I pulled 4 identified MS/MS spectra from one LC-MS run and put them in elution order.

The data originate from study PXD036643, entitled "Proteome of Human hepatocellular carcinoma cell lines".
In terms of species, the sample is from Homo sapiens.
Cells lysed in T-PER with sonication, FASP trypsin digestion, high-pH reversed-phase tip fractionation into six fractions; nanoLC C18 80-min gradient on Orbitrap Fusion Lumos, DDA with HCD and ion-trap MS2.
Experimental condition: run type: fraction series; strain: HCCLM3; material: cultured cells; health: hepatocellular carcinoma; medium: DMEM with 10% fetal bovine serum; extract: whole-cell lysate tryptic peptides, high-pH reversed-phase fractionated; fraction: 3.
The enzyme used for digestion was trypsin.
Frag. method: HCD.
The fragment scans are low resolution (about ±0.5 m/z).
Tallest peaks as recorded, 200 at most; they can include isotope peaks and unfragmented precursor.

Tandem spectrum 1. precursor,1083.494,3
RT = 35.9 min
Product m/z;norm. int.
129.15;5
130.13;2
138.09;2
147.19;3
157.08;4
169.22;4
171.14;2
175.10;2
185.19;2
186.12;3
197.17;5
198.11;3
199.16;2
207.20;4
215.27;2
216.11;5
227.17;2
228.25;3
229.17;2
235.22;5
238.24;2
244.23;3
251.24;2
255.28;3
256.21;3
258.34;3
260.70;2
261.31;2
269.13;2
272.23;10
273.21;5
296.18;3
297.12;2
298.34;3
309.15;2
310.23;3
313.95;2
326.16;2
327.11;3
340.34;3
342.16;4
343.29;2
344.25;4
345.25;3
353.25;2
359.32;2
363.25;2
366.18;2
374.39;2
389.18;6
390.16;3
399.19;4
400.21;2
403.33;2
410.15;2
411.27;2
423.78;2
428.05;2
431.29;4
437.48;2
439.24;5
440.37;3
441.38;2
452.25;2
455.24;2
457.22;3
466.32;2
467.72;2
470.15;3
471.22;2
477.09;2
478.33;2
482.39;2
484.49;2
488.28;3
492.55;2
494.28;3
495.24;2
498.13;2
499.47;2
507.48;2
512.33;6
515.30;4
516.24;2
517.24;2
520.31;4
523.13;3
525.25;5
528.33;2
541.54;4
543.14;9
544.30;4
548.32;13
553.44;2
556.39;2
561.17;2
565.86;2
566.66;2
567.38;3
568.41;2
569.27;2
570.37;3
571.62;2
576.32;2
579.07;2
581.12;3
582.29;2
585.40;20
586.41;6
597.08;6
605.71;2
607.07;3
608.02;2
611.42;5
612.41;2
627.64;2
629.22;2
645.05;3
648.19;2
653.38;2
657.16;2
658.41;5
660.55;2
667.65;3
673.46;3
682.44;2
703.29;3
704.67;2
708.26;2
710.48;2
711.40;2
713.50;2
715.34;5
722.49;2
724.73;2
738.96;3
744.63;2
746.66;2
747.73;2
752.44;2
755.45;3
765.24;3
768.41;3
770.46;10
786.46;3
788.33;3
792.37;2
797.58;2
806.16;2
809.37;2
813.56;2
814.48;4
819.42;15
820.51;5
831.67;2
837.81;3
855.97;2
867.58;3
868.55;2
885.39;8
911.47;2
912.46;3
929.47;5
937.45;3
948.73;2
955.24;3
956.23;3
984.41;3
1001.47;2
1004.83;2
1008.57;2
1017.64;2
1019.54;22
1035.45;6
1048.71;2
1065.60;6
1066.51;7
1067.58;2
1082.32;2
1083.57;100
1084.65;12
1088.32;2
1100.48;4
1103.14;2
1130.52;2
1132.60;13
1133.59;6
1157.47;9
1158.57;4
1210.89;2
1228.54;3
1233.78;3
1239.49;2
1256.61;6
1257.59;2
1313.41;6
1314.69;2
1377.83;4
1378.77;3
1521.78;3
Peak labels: 147.19 [y1], 272.23 [b6^2], 389.18 [y3], 488.28 [y4], 543.14 [b6], 544.30 [b6 iso1], 585.40 [y5], 586.41 [y5 iso1], 715.34 [b8], 722.49 [y6], 819.42 [y7], 820.51 [y7 iso1], 929.47 [b10], 1008.57 [b23^2], 1035.45 [y9], 1100.48 [b12], 1132.60 [y10], 1133.59 [y10 iso1], 1157.47 [b13], 1158.57 [b13 iso1], 1256.61 [b14], 1257.59 [b14 iso1], 1313.41 [b15], 1521.78 [y15]
Top candidate: GSGFGHN(+0.98)GVDGNGVGQSQAGSGSTPSEPHPVLEK
ID confidence: 90%
Backbone bonds with an ion: 17 of 33
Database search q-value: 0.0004
Protein match: YTH domain-containing family protein 2 (YTHDF2, Q9Y5A9)

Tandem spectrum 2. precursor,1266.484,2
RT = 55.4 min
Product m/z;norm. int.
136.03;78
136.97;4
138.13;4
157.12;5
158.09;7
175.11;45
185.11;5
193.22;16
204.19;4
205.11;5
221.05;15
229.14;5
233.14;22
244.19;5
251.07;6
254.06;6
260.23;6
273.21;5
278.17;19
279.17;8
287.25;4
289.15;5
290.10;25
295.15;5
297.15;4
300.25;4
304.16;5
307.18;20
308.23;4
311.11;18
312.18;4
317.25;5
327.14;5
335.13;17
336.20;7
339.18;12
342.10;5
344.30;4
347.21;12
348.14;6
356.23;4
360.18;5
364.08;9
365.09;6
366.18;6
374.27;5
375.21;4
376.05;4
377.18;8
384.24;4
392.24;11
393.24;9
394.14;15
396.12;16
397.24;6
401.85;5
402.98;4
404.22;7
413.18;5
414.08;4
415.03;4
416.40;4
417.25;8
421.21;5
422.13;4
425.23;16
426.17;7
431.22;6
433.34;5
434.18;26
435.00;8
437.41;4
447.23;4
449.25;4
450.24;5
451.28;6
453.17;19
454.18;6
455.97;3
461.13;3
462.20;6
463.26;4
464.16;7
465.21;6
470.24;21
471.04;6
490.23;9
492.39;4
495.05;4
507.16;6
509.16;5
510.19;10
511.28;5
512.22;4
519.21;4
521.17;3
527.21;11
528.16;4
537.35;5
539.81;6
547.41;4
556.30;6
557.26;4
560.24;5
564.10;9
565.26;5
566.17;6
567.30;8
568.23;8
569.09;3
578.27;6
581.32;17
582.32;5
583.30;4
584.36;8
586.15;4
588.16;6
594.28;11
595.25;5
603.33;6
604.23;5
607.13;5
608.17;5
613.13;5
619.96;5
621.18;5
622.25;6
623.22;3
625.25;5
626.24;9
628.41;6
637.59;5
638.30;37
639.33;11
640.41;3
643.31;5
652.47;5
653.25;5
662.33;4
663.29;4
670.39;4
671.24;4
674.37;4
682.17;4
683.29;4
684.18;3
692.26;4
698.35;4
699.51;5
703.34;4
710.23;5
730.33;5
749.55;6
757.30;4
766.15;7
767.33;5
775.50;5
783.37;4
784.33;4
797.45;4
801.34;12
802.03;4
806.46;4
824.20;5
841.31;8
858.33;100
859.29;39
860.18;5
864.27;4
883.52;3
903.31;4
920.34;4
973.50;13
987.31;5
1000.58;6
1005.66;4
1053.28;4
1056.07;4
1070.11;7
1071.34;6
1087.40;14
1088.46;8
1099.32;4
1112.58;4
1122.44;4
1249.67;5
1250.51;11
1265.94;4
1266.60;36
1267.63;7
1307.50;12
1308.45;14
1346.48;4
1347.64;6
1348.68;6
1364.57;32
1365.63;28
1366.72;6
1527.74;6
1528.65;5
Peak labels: 157.12 [y1-H2O], 158.09 [y1-NH3], 175.11 [y1], 193.22 [a2], 221.05 [b2], 278.17 [b3], 290.10 [y2], 307.18 [a4], 335.13 [b4], 360.18 [y3-NH3], 377.18 [y3], 417.25 [y4-NH3], 434.18 [y4], 435.00 [y4 iso1], 470.24 [a5], 527.21 [a6], 581.32 [y5], 582.32 [y5 iso1], 594.28 [b7-H2O], 595.25 [b7-H2O iso1], 638.30 [y6], 639.33 [y6 iso1], 757.30 [b8-H2O], 783.37 [y7-H2O], 784.33 [y7-NH3], 801.34 [y7], 841.31 [y8-NH3], 858.33 [y8], 859.29 [y8 iso1], 973.50 [y9], 987.31 [b10-H2O], 1087.40 [y10], 1088.46 [y10 iso1], 1250.51 [y11], 1307.50 [y12], 1346.48 [y13-H2O], 1364.57 [y13], 1365.63 [y13 iso1]
Top candidate: YGGGYGGYDDYGGYNDGYGFGSDR
ID confidence: 99%
Backbone bonds with an ion: 16 of 23
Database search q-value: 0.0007
Protein match: Heterogeneous nuclear ribonucleoprotein H2 (HNRNPH2, P55795)
Peptide ends: one end was not made by the enzyme

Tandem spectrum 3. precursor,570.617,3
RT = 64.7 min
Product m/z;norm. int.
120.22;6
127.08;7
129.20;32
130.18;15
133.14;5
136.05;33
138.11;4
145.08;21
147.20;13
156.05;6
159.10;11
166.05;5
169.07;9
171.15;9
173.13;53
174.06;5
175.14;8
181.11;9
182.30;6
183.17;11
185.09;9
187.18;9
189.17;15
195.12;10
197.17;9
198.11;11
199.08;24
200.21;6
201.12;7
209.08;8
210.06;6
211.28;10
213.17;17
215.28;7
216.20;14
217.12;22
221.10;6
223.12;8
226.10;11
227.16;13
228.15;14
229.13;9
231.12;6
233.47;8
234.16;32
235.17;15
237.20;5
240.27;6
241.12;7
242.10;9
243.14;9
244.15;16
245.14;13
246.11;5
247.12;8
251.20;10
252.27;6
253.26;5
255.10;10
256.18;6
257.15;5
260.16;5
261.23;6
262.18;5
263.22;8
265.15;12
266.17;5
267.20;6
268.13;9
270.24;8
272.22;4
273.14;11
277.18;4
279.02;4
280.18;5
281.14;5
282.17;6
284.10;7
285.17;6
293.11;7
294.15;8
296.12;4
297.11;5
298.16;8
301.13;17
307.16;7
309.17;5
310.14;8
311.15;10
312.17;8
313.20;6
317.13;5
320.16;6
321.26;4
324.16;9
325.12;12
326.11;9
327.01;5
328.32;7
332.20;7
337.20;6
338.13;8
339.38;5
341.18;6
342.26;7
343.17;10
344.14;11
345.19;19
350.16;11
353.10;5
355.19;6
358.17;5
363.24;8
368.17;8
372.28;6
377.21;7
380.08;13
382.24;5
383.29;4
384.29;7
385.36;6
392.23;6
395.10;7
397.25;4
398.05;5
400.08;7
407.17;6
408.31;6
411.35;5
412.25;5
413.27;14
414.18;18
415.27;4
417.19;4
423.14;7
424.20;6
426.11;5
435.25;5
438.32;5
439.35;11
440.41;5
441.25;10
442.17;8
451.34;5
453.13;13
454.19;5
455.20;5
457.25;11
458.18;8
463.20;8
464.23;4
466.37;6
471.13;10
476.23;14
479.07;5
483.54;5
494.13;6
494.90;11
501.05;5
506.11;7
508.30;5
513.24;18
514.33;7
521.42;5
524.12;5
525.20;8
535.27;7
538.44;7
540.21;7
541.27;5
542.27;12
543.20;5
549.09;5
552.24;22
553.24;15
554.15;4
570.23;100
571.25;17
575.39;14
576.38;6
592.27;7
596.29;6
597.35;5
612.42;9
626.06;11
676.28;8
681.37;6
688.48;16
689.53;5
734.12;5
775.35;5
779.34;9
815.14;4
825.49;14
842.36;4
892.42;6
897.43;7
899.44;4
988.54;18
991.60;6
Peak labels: 129.20 [y1-H2O], 136.05 [Y immonium], 145.08 [a2], 147.20 [y1], 173.13 [b2], 216.20 [y2-H2O or a3], 217.12 [y2-NH3], 234.16 [y2], 244.15 [b3], 363.24 [y3], 476.23 [y4], 575.39 [y5], 576.38 [y5 iso1], 626.06 [y10^2], 688.48 [y6], 689.53 [y6 iso1], 825.49 [y7], 988.54 [y8]
Top candidate: DGASEYVYHLVIESK
ID confidence: 99%
Backbone bonds with an ion: 11 of 14
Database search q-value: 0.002
Protein match: Receptor-type tyrosine-protein phosphatase eta (PTPRJ, Q12913)
Peptide ends: one end was not made by the enzyme

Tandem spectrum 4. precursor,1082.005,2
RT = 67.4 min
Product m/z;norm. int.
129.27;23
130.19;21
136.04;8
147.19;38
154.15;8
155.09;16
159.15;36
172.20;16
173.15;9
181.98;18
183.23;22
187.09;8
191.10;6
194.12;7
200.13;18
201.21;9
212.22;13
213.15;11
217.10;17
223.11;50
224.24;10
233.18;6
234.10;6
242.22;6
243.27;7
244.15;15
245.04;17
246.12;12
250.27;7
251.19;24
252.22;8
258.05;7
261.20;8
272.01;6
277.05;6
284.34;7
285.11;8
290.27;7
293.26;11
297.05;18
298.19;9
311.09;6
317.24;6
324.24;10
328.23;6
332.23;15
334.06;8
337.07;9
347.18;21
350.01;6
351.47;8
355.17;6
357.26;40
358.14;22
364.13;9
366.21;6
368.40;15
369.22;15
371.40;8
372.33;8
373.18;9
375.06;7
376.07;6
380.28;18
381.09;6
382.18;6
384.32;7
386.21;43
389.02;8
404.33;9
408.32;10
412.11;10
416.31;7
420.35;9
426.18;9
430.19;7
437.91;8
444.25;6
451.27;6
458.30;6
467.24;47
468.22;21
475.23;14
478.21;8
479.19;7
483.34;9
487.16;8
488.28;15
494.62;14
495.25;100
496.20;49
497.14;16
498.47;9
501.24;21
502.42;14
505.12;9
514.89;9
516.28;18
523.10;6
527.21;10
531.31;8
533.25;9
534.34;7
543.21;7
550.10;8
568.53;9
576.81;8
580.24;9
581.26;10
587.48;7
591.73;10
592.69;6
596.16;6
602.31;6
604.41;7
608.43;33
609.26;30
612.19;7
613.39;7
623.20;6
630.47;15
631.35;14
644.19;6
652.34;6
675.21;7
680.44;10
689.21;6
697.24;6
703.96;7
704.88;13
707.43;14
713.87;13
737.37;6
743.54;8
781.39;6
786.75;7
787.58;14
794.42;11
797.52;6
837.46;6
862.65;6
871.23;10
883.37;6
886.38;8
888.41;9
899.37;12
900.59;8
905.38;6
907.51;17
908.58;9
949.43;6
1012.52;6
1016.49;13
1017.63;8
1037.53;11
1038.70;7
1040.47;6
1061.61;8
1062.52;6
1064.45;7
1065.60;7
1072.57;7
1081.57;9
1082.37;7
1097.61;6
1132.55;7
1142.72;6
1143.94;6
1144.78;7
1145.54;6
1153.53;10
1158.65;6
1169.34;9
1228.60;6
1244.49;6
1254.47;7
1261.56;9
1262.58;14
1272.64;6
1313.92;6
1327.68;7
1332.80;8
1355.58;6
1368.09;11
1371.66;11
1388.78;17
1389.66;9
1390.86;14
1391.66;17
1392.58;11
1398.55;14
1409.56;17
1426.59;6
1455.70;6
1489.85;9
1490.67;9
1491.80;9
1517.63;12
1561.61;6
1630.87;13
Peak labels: 136.04 [Y immonium], 147.19 [y1], 159.15 [W immonium], 172.20 [a2], 181.98 [b2-H2O], 183.23 [b2-NH3], 200.13 [b2], 347.18 [y3], 369.22 [b3-NH3], 386.21 [b3], 458.30 [y4-NH3], 475.23 [y4], 516.28 [b4-NH3], 533.25 [b4], 737.37 [y6], 888.41 [y7], 1016.49 [y8], 1017.63 [y8 iso1], 1371.66 [y11-NH3], 1388.78 [y11], 1389.66 [y11 iso1], 1409.56 [b11-NH3], 1426.59 [b11], 1517.63 [y12], 1630.87 [y13]
Top candidate: QAWFIENEEQEYVQTVK with a sodium ion in place of a proton (+21.982 Da); the site is not settled
ID confidence: 90%
Protein match: Annexin A1 (ANXA1, P04083)